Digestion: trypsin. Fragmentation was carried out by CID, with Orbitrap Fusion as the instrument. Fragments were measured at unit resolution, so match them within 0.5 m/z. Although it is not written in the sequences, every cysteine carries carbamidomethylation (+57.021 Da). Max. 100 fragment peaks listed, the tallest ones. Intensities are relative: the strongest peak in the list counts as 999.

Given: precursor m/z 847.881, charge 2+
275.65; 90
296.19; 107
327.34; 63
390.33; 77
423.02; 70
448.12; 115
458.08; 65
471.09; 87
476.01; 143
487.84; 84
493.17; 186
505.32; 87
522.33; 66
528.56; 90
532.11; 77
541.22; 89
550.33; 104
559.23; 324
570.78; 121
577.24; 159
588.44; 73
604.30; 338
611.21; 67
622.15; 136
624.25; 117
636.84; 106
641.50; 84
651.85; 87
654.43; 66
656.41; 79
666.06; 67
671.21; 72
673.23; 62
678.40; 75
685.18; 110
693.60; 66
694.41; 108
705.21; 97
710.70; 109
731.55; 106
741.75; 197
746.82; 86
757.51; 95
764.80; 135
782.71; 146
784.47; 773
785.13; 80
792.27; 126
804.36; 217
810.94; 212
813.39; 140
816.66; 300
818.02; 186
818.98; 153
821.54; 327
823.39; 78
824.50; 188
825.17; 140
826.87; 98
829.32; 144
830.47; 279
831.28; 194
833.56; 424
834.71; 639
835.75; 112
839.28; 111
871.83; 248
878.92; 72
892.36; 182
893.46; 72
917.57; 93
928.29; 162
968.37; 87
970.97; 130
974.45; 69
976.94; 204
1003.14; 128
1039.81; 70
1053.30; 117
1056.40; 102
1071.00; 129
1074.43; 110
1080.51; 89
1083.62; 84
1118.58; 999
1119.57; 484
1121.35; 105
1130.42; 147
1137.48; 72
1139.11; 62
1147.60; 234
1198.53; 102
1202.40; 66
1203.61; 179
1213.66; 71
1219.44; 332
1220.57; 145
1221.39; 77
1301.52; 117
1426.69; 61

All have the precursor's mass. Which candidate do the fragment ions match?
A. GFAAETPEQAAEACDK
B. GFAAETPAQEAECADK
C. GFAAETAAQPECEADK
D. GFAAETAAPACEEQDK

A

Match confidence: secure
Fragment ions:
* 448.12 = a5
* 458.08 = b5-H2O
* 493.17 = y4
* 559.23 = b6-H2O
* 577.24 = b6
* 622.15 = y5
* 656.41 = b7-H2O
* 892.36 = y8
* 893.46 = y8 iso1
* 974.45 = a10
* 1056.40 = b11-NH3
* 1118.58 = y10
* 1119.57 = y10 iso1
* 1219.44 = y11
* 1220.57 = y11 iso1